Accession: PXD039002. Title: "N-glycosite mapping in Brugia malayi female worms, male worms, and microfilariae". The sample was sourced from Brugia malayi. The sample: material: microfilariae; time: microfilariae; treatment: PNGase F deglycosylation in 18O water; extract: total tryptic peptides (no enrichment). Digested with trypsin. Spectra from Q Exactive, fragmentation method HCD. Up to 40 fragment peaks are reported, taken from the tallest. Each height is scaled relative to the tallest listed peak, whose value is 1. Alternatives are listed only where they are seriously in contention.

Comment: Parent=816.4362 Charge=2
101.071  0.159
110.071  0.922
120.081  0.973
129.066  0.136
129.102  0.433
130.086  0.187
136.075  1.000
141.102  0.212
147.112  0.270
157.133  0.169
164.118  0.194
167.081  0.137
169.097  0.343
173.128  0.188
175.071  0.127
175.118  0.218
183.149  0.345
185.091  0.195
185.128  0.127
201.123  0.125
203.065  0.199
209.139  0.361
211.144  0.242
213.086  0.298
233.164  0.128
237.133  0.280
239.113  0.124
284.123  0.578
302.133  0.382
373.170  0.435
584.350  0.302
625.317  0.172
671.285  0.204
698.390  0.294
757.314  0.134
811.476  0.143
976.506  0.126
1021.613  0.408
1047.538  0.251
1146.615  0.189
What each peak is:
| m/z | ion |
|---|---|
| 110.071 | imm H |
| 129.102 | y1-H2O |
| 130.086 | y1-NH3 |
| 136.075 | imm Y |
| 147.112 | y1 |
| 157.133 | int AI-CO |
| 173.128 | int SL-CO |
| 175.071 | a2 |
| 185.128 | int AI |
| 201.123 | int SL |
| 203.065 | b2 |
| 239.113 | int TH |
| 284.123 | b3-H2O |
| 302.133 | b3 |
| 373.170 | b4 |
| 625.317 | y5 |
| 976.506 | y8 |
| 1047.538 | y9 |
| 1146.615 | y10 |
Candidates:
  DSVAIVATHIYDSLK (confidence 99%)
Elemental formula: C73H118N18O24 | Theoretical neutral mass: 1630.8566 Da | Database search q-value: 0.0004 | Source protein: Innexin (Bma-inx-13, A0A4E9FKJ5) | Location: 150-164 | Order not shown by the fragments: D1-S2, T8-I10, Y11-L14